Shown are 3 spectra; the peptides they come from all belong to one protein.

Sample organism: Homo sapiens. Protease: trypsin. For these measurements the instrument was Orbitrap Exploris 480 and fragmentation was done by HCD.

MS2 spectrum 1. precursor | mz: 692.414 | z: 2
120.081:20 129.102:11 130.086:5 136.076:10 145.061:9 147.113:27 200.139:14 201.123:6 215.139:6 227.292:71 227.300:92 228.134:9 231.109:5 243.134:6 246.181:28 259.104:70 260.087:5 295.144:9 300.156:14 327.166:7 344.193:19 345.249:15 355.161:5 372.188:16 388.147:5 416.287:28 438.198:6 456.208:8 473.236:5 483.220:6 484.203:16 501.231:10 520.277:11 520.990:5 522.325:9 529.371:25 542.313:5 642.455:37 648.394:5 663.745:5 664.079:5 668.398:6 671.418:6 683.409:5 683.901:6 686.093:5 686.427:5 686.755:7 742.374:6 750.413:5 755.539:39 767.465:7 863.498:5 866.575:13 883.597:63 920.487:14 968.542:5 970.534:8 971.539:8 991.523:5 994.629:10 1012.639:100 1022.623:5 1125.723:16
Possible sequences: {"SGNLEQLLLAVVK": "99%"}
Assignments:
y9: 1012.639
b3: 259.104
y8: 883.597
y7: 755.539
y6: 642.455
y2: 246.181
y4: 416.287
y1: 147.113
y5: 529.371
a4: 344.193
b5-NH3: 484.203
b4: 372.188
y10: 1125.723
y3: 345.249
int NL-CO: 200.139
y8-NH3: 866.575
y1-H2O: 129.102
y9-H2O: 994.629
b5: 501.231
b2: 145.061
int NL: 228.134
b5-H2O: 483.220
b7: 742.374
int LE: 243.134
p-NH3^2: 683.901
int LE-CO: 215.139
y1-NH3: 130.086
a3: 231.109
p-H2O^2: 683.409
a5: 473.236
b9: 968.542
b4-NH3: 355.161

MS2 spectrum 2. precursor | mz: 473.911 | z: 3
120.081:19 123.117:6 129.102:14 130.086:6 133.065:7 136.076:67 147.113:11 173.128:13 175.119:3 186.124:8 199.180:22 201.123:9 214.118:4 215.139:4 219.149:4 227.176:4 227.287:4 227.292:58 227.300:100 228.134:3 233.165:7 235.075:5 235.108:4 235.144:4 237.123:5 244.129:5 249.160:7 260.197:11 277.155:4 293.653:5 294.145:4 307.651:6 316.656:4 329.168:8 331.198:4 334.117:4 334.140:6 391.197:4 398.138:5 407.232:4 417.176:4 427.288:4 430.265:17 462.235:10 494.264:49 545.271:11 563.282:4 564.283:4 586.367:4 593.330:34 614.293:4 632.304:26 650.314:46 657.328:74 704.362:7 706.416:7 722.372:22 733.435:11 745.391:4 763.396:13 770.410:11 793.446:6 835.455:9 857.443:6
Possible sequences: {"KN[Deamidated]FATSLYSM[Oxidation]IK": "99%"}
Assignments:
y5: 657.328
imm Y: 136.076
y4: 494.264
b6: 650.314
y5-CH4SO: 593.330
b6-H2O: 632.304
imm F: 120.081
y4-CH4SO: 430.265
y1-H2O: 129.102
b7: 763.396
int SL-CO: 173.128
y1: 147.113
y2: 260.197
y6: 770.410
b5-H2O: 545.271
b4: 462.235
int SL: 201.123
y5^2: 329.168
int LY-CO: 249.160
y6-CH4SO: 706.416
y1-NH3: 130.086
y7: 857.443
int N[Deamidated]FA: 334.140
y7-CH4SO: 793.446
int SM[Oxidation]: 235.075
b2: 244.129
int YSM[Oxidation]: 398.138
b5: 563.282
b6-H2O^2: 316.656
b3: 391.197
int LY: 277.155
b7-H2O: 745.391
y3: 407.232

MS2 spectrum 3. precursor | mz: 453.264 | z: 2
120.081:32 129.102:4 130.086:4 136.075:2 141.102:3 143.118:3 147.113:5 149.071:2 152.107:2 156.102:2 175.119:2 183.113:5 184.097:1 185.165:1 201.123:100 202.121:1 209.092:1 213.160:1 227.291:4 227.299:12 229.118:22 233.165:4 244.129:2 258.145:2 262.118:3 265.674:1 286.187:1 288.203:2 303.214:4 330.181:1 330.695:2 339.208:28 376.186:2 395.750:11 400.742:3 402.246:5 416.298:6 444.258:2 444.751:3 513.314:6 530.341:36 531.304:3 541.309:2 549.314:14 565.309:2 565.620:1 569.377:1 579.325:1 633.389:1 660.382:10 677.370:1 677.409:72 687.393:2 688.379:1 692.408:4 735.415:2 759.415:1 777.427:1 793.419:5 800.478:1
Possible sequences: {"DLFNIRK": "99%"}
Assignments:
a2: 201.123
y5: 677.409
y4: 530.341
imm F: 120.081
y5^2: 339.208
b2: 229.118
y6^2: 395.750
y5-NH3: 660.382
y4-NH3: 513.314
y3: 416.298
y1: 147.113
y1-NH3: 130.086
y1-H2O: 129.102
y2: 303.214
int FNIR: 531.304
int FN: 262.118
p-NH3^2: 444.751
p-H2O^2: 444.258
y5-NH3^2: 330.695
b3: 376.186
b6: 759.415
y2-NH3: 286.187
y4^2: 265.674

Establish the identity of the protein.
Annexin A5 (ANXA5, P08758).

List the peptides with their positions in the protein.
SGNLEQLLLAVVK (230-242), DLFNIRK (280-286), KNFATSLYSMIK (290-301).

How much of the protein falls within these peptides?
Out of 320 residues, 32; that is 10%.